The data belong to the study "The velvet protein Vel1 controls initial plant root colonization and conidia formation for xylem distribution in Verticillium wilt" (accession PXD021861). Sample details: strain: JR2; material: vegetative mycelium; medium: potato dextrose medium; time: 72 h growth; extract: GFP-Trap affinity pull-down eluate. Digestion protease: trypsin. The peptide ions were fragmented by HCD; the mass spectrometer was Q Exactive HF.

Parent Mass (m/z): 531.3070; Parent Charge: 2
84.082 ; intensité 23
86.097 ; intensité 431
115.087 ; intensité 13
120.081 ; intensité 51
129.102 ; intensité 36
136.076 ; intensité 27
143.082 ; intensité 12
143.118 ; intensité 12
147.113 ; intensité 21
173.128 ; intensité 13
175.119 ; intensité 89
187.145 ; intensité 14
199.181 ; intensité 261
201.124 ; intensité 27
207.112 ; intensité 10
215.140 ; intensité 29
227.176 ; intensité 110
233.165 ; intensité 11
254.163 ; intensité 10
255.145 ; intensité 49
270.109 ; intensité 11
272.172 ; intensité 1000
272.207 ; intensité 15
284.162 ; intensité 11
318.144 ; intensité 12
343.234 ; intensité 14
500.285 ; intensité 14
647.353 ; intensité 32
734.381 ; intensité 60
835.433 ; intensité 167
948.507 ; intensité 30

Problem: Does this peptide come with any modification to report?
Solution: No.

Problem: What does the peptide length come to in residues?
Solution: 9 residues.

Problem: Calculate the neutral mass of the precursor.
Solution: By the relation M = (m/z − 1.00728) × 2, M is 1060.599 Da.

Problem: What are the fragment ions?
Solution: {"86.097": "imm L/I", "120.081": "imm F", "175.119": "y1", "187.145": "LT-CO internal", "199.181": "a2", "215.140": "LT internal", "227.176": "b2", "254.163": "y2-H2O", "255.145": "y2-NH3", "272.172": "y2", "500.285": "y4", "647.353": "y5", "734.381": "y6", "835.433": "y7"}

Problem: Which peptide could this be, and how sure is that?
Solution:
1) ILTSFIDPR - 99%